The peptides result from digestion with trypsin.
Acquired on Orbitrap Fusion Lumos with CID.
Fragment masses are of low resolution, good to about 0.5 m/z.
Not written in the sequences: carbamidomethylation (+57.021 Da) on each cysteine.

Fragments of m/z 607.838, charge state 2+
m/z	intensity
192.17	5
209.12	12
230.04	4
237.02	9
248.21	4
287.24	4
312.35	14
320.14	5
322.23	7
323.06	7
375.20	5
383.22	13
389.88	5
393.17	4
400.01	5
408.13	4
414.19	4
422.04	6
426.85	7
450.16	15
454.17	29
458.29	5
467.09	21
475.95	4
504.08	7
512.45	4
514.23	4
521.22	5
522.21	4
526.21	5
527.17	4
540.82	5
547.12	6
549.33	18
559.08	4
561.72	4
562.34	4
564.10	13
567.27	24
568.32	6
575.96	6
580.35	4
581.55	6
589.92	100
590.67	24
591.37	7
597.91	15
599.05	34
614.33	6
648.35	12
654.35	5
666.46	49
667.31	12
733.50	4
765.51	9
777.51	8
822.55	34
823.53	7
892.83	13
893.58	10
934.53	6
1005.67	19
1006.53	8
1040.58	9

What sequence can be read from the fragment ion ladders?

The neutral mass of the precursor (m/z 607.838, 2+) is 1213.661 Da.

y fragments, read from the C-terminus, starting with one water and one proton (19.018):
y2 312.35: +293.33 = a gap that could be H + R
y3 383.22: +70.87 = A
y4 454.17: +70.95 = A
y5 567.27: +113.10 = L/I
y6 666.46: +99.19 = V
y7 765.51: +99.05 = V
y8 822.55: +57.04 = G
Intact peptide (MH+) less the final y ion: 392.12 = a gap, not read here

b ladder (N-terminus first), start = proton (1.007):
b(n) 393.17: +392.16 = a gap, not read here
b(n) 450.16: +56.99 = G
b(n) 549.33: +99.17 = V
b(n) 648.35: +99.02 = V
b(n) 1040.58: +392.23 = a gap, not read here
How far from the last b ion to MH+ minus water? 156.08 = R

b 1040.58 plus y 312.35 differs from the neutral mass plus two protons by 137.25 = H

Result: <gap 392.16>GVVLAAHR, incomplete where a mass is shown. L = Leu or Ile.

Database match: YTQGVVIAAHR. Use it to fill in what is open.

392.16 = YTQ (calculated 392.170)
Total: 1213.657 Da calculated, 1213.661 Da from the precursor.

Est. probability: 0.99
Ions assigned:
237.02: a2
312.35: y2
375.20: b3-H2O
383.22: y3
393.17: b3
450.16: b4
454.17: y4
475.95: y9(2+)
549.33: b5
567.27: y5
568.32: y5+i
599.05: p-H2O(2+)
648.35: b6
666.46: y6
667.31: y6+i
765.51: y7
822.55: y8
823.53: y8+i
1040.58: b10